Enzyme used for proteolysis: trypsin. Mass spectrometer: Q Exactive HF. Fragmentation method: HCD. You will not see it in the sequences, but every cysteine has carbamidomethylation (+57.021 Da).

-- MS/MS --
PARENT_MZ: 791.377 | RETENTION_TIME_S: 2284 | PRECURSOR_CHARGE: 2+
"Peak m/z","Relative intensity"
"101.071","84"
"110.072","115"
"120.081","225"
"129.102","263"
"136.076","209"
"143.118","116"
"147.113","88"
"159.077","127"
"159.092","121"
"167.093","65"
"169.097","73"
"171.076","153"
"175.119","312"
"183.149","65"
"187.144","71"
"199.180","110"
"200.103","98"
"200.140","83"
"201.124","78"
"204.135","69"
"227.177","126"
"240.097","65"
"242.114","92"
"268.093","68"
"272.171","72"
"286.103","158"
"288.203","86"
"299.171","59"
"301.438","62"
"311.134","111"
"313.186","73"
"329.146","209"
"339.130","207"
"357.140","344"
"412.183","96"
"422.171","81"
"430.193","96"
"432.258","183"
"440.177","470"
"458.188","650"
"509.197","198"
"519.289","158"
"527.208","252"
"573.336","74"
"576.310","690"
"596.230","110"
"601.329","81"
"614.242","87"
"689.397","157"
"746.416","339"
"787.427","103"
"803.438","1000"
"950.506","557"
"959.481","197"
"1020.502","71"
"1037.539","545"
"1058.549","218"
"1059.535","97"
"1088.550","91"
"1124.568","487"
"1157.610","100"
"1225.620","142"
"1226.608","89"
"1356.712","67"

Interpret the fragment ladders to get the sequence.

Neutral mass 1580.739 Da (precursor m/z 791.377, 2+).

Starting from water plus a proton (19.018), the y series reads from the C-terminus:
y1 175.119: +156.101 = R
y2 288.203: +113.084 = L/I
y4 432.258: +144.055 = a gap (could be G + S, in either order)
y5 519.289: +87.031 = S
y6 576.310: +57.021 = G
y7 689.397: +113.087 = L/I
y8 746.416: +57.019 = G
y9 803.438: +57.022 = G
y10 950.506: +147.068 = F
y11 1037.539: +87.033 = S
y12 1124.568: +87.029 = S
y13 1225.620: +101.052 = T
How far from the last y ion to MH+? 356.13 = a gap, left open

Reading the b ions from the N-terminus, with a proton (1.007) as the start:
b ion 286.103: +285.096 = a gap, left open
b ion 357.140: +71.037 = A
b ion 458.188: +101.048 = T

Result: [285.096]ATSSFGGLGS[144.055]LR, incomplete where a mass is shown. Any L could be I.

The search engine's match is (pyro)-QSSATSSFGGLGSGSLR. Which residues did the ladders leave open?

(pyro)-QSS accounts for the 285.096 gap (calc. 285.096).
GS accounts for the 144.055 gap (calc. 144.053).
Calculated mass 1580.743 Da; observed 1580.739 Da.

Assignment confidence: secure
Ions assigned: y1 = 175.119, y2 = 288.203, y4 = 432.258, y5 = 519.289, y6 = 576.310, y7 = 689.397, y8 = 746.416, y9 = 803.438, y10 = 950.506, y11 = 1037.539, y12 = 1124.568, y13 = 1225.620, b3 = 286.103, b4 = 357.140, b5 = 458.188, b3-H2O = 268.093, b4-H2O = 339.130, b5-H2O = 440.177, b6-H2O = 527.208, b7-H2O = 614.242, a2 = 171.076, a4 = 329.146, a5 = 430.193, SA internal = 159.077, SL internal = 201.124, Imm-Q = 101.071, Imm-F = 120.081